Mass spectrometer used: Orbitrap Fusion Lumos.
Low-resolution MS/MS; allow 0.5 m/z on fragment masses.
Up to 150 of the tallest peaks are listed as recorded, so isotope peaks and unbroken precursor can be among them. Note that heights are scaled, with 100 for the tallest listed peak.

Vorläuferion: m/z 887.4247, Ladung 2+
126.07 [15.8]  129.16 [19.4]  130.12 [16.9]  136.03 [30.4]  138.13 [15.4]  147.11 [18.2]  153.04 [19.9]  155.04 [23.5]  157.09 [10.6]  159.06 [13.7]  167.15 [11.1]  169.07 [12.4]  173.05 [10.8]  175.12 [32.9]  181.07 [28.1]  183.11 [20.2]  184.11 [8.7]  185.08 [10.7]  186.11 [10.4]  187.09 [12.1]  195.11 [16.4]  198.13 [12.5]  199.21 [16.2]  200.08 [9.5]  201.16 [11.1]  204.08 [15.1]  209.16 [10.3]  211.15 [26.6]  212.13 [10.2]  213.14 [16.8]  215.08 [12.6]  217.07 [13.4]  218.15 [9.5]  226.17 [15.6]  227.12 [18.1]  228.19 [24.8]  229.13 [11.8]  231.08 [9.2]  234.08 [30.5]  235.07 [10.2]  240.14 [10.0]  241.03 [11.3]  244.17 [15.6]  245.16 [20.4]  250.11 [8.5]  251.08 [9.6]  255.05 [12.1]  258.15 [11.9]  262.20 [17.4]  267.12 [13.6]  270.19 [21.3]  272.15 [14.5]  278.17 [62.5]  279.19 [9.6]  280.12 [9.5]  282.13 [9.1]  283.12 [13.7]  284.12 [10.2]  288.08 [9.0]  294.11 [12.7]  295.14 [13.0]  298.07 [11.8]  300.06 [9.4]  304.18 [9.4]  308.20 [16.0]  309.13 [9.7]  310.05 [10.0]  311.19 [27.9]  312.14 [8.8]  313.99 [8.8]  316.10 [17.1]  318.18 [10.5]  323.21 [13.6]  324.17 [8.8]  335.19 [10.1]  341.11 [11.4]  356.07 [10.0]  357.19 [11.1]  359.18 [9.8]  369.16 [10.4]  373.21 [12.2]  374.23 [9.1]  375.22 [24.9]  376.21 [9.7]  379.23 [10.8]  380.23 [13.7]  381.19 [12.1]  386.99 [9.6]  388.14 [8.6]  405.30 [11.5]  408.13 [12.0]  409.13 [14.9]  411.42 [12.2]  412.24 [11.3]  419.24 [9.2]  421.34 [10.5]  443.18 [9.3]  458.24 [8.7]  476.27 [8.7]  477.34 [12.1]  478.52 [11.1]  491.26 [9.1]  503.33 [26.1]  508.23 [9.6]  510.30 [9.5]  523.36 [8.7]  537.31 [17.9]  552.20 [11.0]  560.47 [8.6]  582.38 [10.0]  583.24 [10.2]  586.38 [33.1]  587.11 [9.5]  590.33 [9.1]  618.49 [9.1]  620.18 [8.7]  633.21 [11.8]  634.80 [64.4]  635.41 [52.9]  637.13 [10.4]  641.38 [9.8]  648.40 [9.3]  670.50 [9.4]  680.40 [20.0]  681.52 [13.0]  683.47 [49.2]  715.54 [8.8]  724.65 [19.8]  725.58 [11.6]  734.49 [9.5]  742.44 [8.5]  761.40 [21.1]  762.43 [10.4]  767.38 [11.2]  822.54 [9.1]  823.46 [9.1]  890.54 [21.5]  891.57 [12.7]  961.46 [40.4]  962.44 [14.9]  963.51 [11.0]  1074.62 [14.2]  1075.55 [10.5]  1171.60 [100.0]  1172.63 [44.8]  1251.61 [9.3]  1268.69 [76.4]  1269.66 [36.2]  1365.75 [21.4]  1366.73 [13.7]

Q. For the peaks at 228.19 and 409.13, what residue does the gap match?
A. The distance between the peaks is 180.94, which fits the residue mass of threonine (T) with phosphorylation, 181.01.

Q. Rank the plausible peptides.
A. LNT[+79.9663]PPPLAEEEGLASR
Posterior probability: 0.99

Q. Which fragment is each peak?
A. 157.09 -> y1-H2O+; 175.12 -> y1+; 211.15 -> b2-NH3+; 228.19 -> b2+; 244.17 -> y2-H2O+; 245.16 -> y2-NH3+; 262.20 -> y2+; 311.19 -> b3-H3PO4+; 409.13 -> b3+; 503.33 -> y5+; 586.38 -> y11++; 634.80 -> y12++; 683.47 -> y13++; 715.54 -> b7-H3PO4+; 761.40 -> y7+; 762.43 -> y7+ M+1; 890.54 -> y8+; 891.57 -> y8+ M+1; 961.46 -> y9+; 962.44 -> y9+ M+1; 1074.62 -> y10+; 1075.55 -> y10+ M+1; 1171.60 -> y11+; 1172.63 -> y11+ M+1; 1251.61 -> y12-NH3+; 1268.69 -> y12+; 1269.66 -> y12+ M+1; 1365.75 -> y13+; 1366.73 -> y13+ M+1

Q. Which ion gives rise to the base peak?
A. m/z 1171.60 is labelled y11+, which refers to the last 11 residues (PLAEEEGLASR), charge 1+.

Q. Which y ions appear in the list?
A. y1, y2, y5, y7, y8, y9, y10, y11, y12 and y13.

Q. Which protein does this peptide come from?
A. Ankyrin-1 (Ank1, Q02357), residues 955 to 970.